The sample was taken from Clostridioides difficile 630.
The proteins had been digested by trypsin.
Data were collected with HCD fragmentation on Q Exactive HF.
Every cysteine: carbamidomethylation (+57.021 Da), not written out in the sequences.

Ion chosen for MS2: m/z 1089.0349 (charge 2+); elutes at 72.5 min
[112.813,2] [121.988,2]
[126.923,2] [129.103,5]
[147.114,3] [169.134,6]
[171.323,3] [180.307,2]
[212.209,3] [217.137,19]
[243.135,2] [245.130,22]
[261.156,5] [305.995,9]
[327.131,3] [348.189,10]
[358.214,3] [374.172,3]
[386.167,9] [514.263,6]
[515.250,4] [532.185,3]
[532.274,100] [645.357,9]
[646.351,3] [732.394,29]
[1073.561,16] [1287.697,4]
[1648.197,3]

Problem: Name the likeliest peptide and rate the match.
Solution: IMLECENTINNISLPSSNK
P(correct): 99%
Next best: n/a

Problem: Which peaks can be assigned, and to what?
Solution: 532.274 = y5 | 732.394 = y7 | 245.130 = b2 | 217.137 = a2 | 1073.561 = y10 | 348.189 = y3 | 645.357 = y6 | 386.167 = internal-PSSN | 514.263 = y5-H2O | 129.103 = y1-H2O | 261.156 = y2 | 1287.697 = y12 | 515.250 = y5-NH3 | 374.172 = internal-MLE | 147.114 = y1 | 358.214 = b3 | 243.135 = internal-LE